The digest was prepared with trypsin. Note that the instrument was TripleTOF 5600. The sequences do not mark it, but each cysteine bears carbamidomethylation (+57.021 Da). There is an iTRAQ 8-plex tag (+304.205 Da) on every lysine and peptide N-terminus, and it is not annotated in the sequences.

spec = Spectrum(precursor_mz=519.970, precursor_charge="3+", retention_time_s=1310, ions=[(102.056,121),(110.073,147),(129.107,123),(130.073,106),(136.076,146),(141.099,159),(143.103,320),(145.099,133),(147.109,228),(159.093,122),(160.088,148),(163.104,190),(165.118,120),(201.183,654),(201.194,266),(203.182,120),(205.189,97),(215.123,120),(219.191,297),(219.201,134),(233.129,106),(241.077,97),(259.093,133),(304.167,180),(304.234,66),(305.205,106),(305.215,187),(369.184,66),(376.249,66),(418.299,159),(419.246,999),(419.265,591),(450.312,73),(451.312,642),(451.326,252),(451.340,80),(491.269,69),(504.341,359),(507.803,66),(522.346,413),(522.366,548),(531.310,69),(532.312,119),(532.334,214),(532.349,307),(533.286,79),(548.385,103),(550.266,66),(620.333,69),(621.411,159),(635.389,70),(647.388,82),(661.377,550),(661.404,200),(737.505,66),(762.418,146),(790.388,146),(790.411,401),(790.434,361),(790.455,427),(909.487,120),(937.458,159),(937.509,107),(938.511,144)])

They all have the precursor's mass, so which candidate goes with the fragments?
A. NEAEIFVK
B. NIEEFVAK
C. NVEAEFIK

It is B, NIEEFVAK. Matched b and y ion counts: 2 for A, 8 for B and 3 for C.

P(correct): 99%
Fragment matches: 102.056 (imm(E)); 305.205 (intact tag); 376.249 (y_4-NH3++); 419.265 (b_1); 451.312 (y_1); 504.341 (a_2); 522.346 (y_2); 532.334 (b_2); 621.411 (y_3); 661.377 (b_3); 762.418 (a_4); 790.434 (b_4); 909.487 (a_5); 937.509 (b_5)